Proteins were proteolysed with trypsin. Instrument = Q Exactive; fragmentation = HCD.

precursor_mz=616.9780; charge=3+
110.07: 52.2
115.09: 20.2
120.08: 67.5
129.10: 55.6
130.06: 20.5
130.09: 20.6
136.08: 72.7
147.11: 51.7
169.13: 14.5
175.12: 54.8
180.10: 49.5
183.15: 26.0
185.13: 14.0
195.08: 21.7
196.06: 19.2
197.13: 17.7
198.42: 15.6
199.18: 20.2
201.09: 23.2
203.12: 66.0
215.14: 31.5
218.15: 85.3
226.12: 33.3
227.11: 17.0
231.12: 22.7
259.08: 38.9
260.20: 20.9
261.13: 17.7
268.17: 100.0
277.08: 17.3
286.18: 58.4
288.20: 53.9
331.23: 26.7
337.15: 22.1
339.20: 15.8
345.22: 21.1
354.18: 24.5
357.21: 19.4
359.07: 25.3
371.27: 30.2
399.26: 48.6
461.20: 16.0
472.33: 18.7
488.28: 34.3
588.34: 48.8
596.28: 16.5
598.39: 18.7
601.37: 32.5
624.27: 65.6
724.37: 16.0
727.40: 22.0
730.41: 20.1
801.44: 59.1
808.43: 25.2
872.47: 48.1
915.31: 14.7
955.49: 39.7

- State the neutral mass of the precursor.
  1847.912 Da [(m/z − 1.00728) × 3].

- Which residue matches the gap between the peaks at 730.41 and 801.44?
  The peaks are 71.03 apart, matching alanine (A) with residue mass 71.04.

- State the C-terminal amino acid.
  That is arginine (R).

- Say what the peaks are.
  175.12 = y1 | 288.20 = y2 | 488.28 = y4 | 601.37 = y5 | 730.41 = y6 | 801.44 = y7 | 872.47 = y8 | 261.13 = b2 | 461.20 = b4 | 624.27 = b5 | 197.13 = b2-CH4SO | 268.17 = b3-CH4SO | 596.28 = a5 | 354.18 = int(PQQ) | 136.08 = immonium Y

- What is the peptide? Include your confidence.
  #1 LM(+15.99)AEYPQQAAELAELR (99%)

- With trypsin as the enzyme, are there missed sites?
  None.

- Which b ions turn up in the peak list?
  b2, b4 and b5.

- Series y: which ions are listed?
  y1, y2, y4, y5, y6, y7 and y8.

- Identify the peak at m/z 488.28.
  m/z 488.28: y4, the last 4 residues (AELR), charge 1+.